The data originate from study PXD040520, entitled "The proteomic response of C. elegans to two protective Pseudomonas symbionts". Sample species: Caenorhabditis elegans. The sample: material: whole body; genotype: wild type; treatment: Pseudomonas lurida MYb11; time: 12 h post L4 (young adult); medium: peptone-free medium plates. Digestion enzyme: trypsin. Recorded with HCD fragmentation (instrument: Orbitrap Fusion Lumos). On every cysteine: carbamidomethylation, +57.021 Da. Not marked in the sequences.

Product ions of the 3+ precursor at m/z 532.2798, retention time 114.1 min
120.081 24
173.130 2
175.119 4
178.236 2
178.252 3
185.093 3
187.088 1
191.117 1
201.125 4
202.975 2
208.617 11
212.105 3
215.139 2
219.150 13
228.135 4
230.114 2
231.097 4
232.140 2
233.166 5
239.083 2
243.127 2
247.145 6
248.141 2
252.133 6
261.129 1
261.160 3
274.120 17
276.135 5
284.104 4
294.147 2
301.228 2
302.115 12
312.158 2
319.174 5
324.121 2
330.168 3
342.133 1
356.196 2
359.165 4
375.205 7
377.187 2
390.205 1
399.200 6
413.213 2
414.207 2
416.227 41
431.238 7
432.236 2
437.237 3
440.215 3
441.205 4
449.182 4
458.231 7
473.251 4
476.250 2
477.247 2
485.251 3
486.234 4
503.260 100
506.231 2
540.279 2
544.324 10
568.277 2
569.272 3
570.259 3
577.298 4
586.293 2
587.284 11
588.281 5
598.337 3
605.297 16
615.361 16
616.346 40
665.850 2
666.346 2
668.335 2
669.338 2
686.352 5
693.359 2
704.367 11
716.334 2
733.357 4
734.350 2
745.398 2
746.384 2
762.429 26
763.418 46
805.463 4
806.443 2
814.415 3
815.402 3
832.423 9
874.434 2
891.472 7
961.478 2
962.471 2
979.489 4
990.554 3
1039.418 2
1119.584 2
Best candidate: VFQTEVQFISPSGR, 0.99
Modifications: none
Formula: C72H111N19O22
Monoisotopic mass: 1593.8151 Da
Explained intensity: 71%
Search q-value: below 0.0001
Taxon: Caenorhabditis elegans
Residues whose order the peaks leave open: V1-F2
Annotation: 120.08 = immonium F, 173.13 = int. IS-CO, 175.12 = y1+, 185.09 = int. SP, 201.13 = int. IS, 208.62 = y4++, 212.11 = int. QT-H2O, 219.15 = a2+, 228.14 = int. VQ, 230.11 = int. QT, 231.10 = int. TE, 232.14 = y2+, 233.17 = int. FI-CO, 243.13 = y5-H2O++, 247.15 = b2+, 248.14 = int. FQ-CO, 252.13 = y5++, 261.16 = int. FI, 276.14 = int. FQ, 312.16 = int. TEV-H2O, 319.17 = y3+, 330.17 = int. TEV, 375.21 = b3+, 377.19 = int. FQT, 399.20 = y4-NH3+, 416.23 = y4+, 437.24 = y8-H2O++, 476.25 = b4+, 485.25 = y5-H2O+, 486.23 = y5-NH3+, 503.26 = y5+, 577.30 = a5+, 587.28 = b5-H2O+, 598.34 = y6-H2O+, 605.30 = b5+, 616.35 = y6+, 665.85 = y12-H2O++, 666.35 = y12-NH3++, 686.35 = b6-H2O+, 704.37 = b6+, 745.40 = y7-H2O+, 746.38 = y7-NH3+, 763.42 = y7+, 814.42 = b7-H2O+, 815.40 = b7-NH3+, 832.42 = b7+, 874.43 = y8-NH3+, 891.47 = y8+, 961.48 = b8-H2O+, 962.47 = b8-NH3+, 979.49 = b8+, 990.55 = y9+, 1119.58 = y10+